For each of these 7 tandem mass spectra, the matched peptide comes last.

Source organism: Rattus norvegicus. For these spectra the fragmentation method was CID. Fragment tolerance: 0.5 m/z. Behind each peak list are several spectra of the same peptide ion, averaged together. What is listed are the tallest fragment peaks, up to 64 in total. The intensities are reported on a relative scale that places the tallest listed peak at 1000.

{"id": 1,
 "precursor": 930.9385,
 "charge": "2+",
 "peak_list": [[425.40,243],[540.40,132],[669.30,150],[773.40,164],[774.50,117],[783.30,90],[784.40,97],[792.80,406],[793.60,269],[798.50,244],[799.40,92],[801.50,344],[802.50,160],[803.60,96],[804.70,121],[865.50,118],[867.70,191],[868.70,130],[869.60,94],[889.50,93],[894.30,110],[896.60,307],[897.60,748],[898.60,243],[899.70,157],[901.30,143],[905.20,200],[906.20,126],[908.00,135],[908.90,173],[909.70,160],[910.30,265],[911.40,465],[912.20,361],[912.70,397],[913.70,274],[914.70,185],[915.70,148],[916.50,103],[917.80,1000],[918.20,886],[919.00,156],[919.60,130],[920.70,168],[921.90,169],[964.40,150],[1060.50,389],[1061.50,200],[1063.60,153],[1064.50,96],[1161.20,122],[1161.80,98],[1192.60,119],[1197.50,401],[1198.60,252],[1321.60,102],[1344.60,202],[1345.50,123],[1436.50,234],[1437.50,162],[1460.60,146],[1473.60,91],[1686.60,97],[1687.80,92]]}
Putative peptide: MKQEFHYVEEDLHR (99%)
Chemical formula: C82H121N23O25S | Protein: Golgin subfamily A member 5 (Golga5, Q3ZU82)
Identified fragments: y3 (425.40); y4 (540.40); y5 (669.30); y6 (798.50); y7 (897.60); y8 (1060.50); y9 (1197.50); y10 (1344.60); y11 (1473.60); y13++ (865.50); b6 (801.50); b7 (964.40); b8 (1063.60); b9 (1192.60); b10 (1321.60); b11 (1436.50); b6-H2O (783.30); b6-NH3 (784.40); a6 (773.40); parent-H2O++ (921.90); y6 isotope (799.40); b6 isotope (802.50); y7 isotope (898.60); y8 isotope (1061.50); b8 isotope (1064.50); y9 isotope (1198.60); y10 isotope (1345.50); b11 isotope (1437.50)

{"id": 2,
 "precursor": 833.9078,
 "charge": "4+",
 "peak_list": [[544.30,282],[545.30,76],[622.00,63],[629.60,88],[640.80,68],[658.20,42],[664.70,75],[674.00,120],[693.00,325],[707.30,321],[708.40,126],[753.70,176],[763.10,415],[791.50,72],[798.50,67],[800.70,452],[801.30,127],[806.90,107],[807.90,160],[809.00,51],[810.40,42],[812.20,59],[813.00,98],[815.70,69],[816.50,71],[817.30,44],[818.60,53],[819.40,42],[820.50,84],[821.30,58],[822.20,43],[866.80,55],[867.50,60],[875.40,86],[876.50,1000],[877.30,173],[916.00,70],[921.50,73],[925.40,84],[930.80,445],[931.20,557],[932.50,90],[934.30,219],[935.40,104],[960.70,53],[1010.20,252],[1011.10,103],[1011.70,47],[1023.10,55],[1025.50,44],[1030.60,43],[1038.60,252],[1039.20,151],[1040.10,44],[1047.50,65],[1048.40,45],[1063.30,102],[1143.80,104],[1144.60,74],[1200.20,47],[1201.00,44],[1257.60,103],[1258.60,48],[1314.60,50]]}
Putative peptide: HEYIENVGQC(cam)HNHMIGVGPILNIYPWNK (90%)
Chemical formula: C150H222N42O41S2 | Protein: Trimethyllysine dioxygenase, mitochondrial (Tmlhe, Q91ZW6)
Identified fragments: y4 (544.30); y5 (707.30); y6 (820.50); y7 (934.30); y8 (1047.50); y10 (1257.60); y10++ (629.60); y11 (1314.60); b14++ (875.40); b17++ (1010.20); b18++ (1038.60); b18+++ (693.00); b20++ (1143.80); b20+++ (763.10); b21++ (1200.20); b21+++ (800.70); b23+++ (876.50); y24+++ or b24+++ (930.80); y4 isotope (545.30); y5 isotope (708.40); y7 isotope (935.40); y8 isotope (1048.40); y10 isotope (1258.60)

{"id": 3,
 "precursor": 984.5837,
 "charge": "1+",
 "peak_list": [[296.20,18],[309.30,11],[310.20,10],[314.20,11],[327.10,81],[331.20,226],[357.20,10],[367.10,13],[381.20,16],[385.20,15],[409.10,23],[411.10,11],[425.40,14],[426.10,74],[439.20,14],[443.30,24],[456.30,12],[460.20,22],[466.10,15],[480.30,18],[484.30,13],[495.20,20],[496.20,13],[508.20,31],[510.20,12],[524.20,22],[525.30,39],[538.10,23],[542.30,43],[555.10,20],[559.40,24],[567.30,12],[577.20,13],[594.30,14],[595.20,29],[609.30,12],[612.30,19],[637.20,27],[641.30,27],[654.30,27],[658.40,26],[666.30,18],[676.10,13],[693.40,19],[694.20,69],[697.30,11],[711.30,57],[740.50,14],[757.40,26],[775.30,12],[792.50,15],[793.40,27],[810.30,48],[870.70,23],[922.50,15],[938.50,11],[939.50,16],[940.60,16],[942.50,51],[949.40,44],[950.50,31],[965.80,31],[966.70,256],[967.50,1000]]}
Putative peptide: NIVVVEGVR (99%)
Chemical formula: C43H77N13O13 | Protein: Trifunctional enzyme subunit beta, mitochondrial (Hadhb, Q60587)
Identified fragments: y3 (331.20); b3 (327.10); parent-H2O (966.70); parent-NH3 (967.50)

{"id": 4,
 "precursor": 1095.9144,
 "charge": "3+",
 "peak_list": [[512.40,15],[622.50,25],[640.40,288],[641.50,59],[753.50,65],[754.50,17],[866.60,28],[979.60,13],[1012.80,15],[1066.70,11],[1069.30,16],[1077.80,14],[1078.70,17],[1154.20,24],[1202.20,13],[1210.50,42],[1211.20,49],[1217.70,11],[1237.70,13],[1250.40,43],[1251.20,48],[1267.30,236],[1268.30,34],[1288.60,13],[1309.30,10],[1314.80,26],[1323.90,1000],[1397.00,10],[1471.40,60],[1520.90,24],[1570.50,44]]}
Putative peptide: KEHTFSSLLC(cam)ASDAELSETLSLLLPPTVVK (90%)
Chemical formula: C146H241N35O48S
Identified fragments: y6 (640.40); y7 (753.50); y8 (866.60); y10 (1066.70); b21++ (1154.20); b22++ (1210.50); b23++ (1267.30); b24++ (1323.90); b27++ (1471.40); b28++ (1520.90); y6-H2O (622.50); b24-H2O++ (1314.80); y6 isotope (641.50); y7 isotope (754.50)

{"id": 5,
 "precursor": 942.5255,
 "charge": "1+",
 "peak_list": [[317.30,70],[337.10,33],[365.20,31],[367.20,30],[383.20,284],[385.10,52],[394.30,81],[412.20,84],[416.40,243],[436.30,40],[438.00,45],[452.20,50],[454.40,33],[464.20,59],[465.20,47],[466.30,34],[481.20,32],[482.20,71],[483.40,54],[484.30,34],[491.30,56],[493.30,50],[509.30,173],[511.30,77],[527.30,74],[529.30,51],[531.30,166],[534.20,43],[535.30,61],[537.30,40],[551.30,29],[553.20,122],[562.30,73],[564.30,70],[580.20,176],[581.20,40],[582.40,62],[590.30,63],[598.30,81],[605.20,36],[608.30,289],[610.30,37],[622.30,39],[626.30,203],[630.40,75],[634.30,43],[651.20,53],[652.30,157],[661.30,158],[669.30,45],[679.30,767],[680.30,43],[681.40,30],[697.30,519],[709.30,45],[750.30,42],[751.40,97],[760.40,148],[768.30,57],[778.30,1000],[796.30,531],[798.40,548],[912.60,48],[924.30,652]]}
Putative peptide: GSPAVDVAVK (99%)
Chemical formula: C41H71N11O14 | Protein: Transthyretin (Ttr, P02767)
Identified fragments: y4 (416.40); y5 (531.30); y8 (798.40); b5 (412.20); b7 (626.30); b8 (697.30); b9 (796.30); b5-H2O (394.30); b6-H2O (509.30); b7-H2O (608.30); b8-H2O (679.30); b9-H2O (778.30); a7 (598.30); b8-H2O isotope (680.30)

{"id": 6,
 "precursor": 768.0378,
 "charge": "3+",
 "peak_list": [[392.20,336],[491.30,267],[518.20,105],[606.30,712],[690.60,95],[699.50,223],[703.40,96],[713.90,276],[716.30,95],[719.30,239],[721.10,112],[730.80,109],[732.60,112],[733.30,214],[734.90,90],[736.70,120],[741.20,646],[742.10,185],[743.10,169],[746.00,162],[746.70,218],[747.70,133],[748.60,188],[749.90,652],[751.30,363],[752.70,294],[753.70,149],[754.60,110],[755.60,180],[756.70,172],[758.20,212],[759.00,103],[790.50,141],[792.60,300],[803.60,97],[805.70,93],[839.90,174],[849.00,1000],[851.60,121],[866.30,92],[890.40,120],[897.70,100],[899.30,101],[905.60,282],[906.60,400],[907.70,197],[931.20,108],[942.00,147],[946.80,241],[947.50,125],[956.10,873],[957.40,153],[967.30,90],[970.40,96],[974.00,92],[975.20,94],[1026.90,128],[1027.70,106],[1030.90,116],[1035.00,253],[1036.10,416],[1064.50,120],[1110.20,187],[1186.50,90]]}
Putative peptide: HLSC(cam)VLSGLMADLDALDVC(cam)GR (99%)
Chemical formula: C95H160N28O32S3 | Protein: BAG family molecular chaperone regulator 5 (Bag5, Q5QJC9)
Identified fragments: y3 (392.20); y4 (491.30); y5 (606.30); y6 (719.30); y7 (790.50); b13++ (699.50); b15++ (792.60); b16++ (849.00); b17++ (906.60); b18++ (956.10); b19++ (1036.10); b20++ (1064.50)

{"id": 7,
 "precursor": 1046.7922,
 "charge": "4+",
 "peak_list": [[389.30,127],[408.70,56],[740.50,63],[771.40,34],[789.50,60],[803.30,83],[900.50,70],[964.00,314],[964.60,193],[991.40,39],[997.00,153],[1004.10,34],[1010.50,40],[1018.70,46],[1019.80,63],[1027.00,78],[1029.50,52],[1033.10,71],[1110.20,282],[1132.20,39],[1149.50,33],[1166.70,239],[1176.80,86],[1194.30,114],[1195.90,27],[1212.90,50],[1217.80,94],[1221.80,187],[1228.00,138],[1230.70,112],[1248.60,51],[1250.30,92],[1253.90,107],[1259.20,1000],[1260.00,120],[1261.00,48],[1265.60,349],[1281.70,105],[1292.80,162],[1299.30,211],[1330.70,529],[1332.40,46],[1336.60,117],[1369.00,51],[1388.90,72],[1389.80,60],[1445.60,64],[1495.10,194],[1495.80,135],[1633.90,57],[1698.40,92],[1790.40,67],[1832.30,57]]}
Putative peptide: MEETGISEPIHLGVISDWLLLQTSQLVFEEGETITLR (90%)
Chemical formula: C187H299N45O61S | Protein: Low affinity immunoglobulin gamma Fc region receptor II (Fcgr2, Q63203)
Identified fragments: y3 (389.30); y7 (789.50); y34+++ (1265.60); b27++ (1495.80); b29++ (1633.90); b30++ (1698.40); y7-H2O (771.40); y8-H2O (900.50); y9-H2O (1029.50)